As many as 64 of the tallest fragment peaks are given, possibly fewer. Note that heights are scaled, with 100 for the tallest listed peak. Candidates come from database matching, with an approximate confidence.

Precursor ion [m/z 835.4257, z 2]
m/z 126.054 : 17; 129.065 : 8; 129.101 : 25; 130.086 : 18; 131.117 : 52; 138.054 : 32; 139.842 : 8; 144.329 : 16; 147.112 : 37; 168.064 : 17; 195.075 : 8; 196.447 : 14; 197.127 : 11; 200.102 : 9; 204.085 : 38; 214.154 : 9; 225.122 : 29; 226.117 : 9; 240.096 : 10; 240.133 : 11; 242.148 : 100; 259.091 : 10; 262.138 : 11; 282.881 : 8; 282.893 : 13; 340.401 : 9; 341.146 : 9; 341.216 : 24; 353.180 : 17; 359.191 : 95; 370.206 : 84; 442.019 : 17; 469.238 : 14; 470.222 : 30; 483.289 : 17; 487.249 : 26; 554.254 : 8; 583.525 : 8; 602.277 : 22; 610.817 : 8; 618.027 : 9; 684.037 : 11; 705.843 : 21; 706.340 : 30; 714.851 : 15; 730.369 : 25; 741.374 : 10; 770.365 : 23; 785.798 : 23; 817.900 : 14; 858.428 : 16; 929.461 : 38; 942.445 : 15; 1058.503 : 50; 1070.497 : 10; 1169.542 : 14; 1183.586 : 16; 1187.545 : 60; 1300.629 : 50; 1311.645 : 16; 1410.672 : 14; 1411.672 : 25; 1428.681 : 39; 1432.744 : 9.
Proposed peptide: LQQLEEAQKDQPDK (0.99)
Mods: none
Molecular formula: C70H116N20O27
Calculated monoisotopic mass: 1668.8319 Da
Share of listed intensity explained: 71%
Protein: Plectin b (LOC115567390, A0A671WSJ2)
Protein positions: 2643-2656
Organism: Sparus aurata
Measured neutral mass: 1668.837 Da
Peak labels: [(147.112, "y(1)"), (262.138, "y(2)"), (359.191, "y(3)"), (487.249, "y(4)"), (602.277, "y(5)"), (730.369, "y(6)"), (858.428, "y(7)"), (929.461, "y(8)"), (1058.503, "y(9)"), (1187.545, "y(10)"), (1300.629, "y(11)"), (1428.681, "y(12)"), (714.851, "y(12)++"), (242.148, "b(2)"), (370.206, "b(3)"), (483.289, "b(4)"), (741.374, "b(6)"), (1183.586, "b(10)"), (1311.645, "b(11)"), (129.101, "y(1)-H2O"), (130.086, "y(1)-NH3"), (469.238, "y(4)-H2O"), (470.222, "y(4)-NH3"), (1169.542, "y(10)-H2O"), (1410.672, "y(12)-H2O"), (1411.672, "y(12)-NH3"), (705.843, "y(12)-H2O++"), (706.340, "y(12)-NH3++"), (770.365, "y(13)-NH3++"), (225.122, "b(2)-NH3"), (353.180, "b(3)-NH3"), (214.154, "a(2)"), (200.102, "internal AQ"), (226.117, "internal QP"), (259.091, "internal EE"), (341.146, "internal DQP")]

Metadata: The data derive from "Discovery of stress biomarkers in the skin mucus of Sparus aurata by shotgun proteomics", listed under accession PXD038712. The sample comes from Sparus aurata. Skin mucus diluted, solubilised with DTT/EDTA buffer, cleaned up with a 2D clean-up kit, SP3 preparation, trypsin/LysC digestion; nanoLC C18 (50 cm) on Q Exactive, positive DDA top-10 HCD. Sample details: material: skin mucus; treatment: hypoxia. enzyme=trypsin. Instrument for these spectra: Q Exactive.